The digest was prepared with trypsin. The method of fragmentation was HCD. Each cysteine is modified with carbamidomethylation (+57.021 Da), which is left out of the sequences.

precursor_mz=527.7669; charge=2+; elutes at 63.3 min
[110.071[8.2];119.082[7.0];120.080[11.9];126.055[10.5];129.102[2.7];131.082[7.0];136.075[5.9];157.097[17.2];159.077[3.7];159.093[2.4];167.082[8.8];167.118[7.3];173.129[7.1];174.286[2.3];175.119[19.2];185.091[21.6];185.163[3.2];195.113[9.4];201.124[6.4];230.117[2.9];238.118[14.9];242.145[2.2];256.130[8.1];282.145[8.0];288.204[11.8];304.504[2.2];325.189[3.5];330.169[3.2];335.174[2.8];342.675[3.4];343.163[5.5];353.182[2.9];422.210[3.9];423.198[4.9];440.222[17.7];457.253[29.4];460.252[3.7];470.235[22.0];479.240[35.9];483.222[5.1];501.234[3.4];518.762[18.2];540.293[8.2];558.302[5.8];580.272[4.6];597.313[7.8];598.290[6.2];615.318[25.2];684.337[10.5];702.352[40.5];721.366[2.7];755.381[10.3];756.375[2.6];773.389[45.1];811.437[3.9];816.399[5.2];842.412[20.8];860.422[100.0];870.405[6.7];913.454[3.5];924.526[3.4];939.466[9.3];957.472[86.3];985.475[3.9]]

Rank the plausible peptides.
PPSASGTPGQR
Probability: 99%

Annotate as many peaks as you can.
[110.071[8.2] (unassigned);119.082[7.0] (unassigned);120.080[11.9] (unassigned);126.055[10.5] (unassigned);129.102[2.7] (unassigned);131.082[7.0] (int SA-CO);136.075[5.9] (unassigned);157.097[17.2] (int PS-CO);159.077[3.7] (int SA);159.093[2.4] (unassigned);167.082[8.8] (int PS-H2O);167.118[7.3] (a2);173.129[7.1] (unassigned);174.286[2.3] (unassigned);175.119[19.2] (y1);185.091[21.6] (int PS);185.163[3.2] (unassigned);195.113[9.4] (b2);201.124[6.4] (unassigned);230.117[2.9] (unassigned);238.118[14.9] (int PSA-H2O);242.145[2.2] (unassigned);256.130[8.1] (int PSA);282.145[8.0] (b3);288.204[11.8] (unassigned);304.504[2.2] (unassigned);325.189[3.5] (a4);330.169[3.2] (unassigned);335.174[2.8] (b4-H2O);342.675[3.4] (y7-H2O²⁺);343.163[5.5] (y7-NH3²⁺);353.182[2.9] (b4);422.210[3.9] (b5-H2O);423.198[4.9] (unassigned);440.222[17.7] (unassigned);457.253[29.4] (y4);460.252[3.7] (unassigned);470.235[22.0] (y10-H2O²⁺);479.240[35.9] (y10²⁺);483.222[5.1] (unassigned);501.234[3.4] (int PSASGT);518.762[18.2] (prec-H2O²⁺);540.293[8.2] (y5-H2O);558.302[5.8] (y5);580.272[4.6] (b7-H2O);597.313[7.8] (y6-H2O);598.290[6.2] (b7);615.318[25.2] (y6);684.337[10.5] (y7-H2O);702.352[40.5] (y7);721.366[2.7] (unassigned);755.381[10.3] (y8-H2O);756.375[2.6] (y8-NH3);773.389[45.1] (y8);811.437[3.9] (unassigned);816.399[5.2] (unassigned);842.412[20.8] (y9-H2O);860.422[100.0] (y9);870.405[6.7] (unassigned);913.454[3.5] (unassigned);924.526[3.4] (unassigned);939.466[9.3] (y10-H2O);957.472[86.3] (y10);985.475[3.9] (unassigned)]

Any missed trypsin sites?
No.

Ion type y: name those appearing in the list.
y1, y4, y5, y6, y7, y8, y9 and y10.

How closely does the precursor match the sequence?
m/z calculated: 527.7674. Resulting error: -1.0 ppm.

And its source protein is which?
Immunoglobulin lambda variable 1-44 (IGLV1-44, P01699), residues 26 to 36; it is shared, with other genes numbering 1.